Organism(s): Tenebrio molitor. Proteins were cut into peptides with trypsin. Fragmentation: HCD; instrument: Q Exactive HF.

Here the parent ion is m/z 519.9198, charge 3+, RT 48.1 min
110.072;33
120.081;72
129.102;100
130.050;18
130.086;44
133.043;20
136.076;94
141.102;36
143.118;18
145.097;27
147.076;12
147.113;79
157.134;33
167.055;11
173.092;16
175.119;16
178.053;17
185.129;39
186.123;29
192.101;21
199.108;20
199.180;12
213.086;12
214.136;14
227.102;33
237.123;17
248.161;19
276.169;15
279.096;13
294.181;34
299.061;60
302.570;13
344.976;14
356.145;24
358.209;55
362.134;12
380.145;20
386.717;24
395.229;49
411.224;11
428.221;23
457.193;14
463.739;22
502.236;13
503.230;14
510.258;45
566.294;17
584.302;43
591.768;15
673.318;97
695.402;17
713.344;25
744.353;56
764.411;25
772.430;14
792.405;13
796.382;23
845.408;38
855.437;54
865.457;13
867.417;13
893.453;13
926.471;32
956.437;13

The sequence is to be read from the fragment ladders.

The neutral mass of the precursor (m/z 519.9198, 3+) is 1556.738 Da.

From the C-terminus, the y series, with water plus one proton (19.018) as its origin:
y1 147.113: +128.095 = K
y2 294.181: +147.068 = F
y3 395.229: +101.048 = T
y4 510.258: +115.029 = D
y5 673.318: +163.060 = Y
y6 744.353: +71.035 = A
y7 845.408: +101.055 = T
Subtracting the last y ion from MH+: 712.34 = a gap, not read here

b series, N-terminal residue first, counted from a proton (1.007):
b1 186.123: +185.116 = K with the terminal +57.02
b3 358.209: +172.086 = a gap that could be A + T
b5 584.302: +226.093 = a gap that could be E + P
b6 713.344: +129.042 = E

Together the steps give (cam)-K[172.086 Da][226.093 Da]ETAYDTFK, with each open stretch written as its mass.

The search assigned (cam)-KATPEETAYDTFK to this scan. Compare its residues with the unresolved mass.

172.086: AT, 172.085 by calculation
226.093: PE, 226.095 by calculation
Total: 1556.736 Da calculated, 1556.738 Da from the precursor.

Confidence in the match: strong
Peak labels: 129.102 [y1-H2O]; 673.318 [y5]; 136.076 [imm(Y)]; 147.113 [y1]; 120.081 [b2-H2O(2+)]; 744.353 [y6]; 358.209 [b3]; 395.229 [y3]; 510.258 [y4]; 130.086 [y1-NH3]; 584.302 [b5]; 845.408 [y7]; 294.181 [y2]; 227.102 [int(PE)]; 186.123 [b1]; 145.097 [int(AT-CO)]; 713.344 [b6]; 356.145 [int(PEE)]; 796.382 [b7-H2O]; 380.145 [int(YDT)]; 199.108 [int(TP)]; 566.294 [b5-H2O]; 173.092 [int(AT)]; 591.768 [y10-H2O(2+)]; 276.169 [y2-H2O]; 457.193 [int(TPEE)]; 867.417 [b8-H2O]; 956.437 [y8-H2O]; 279.096 [int(YD)]; 362.134 [int(YDT-H2O)]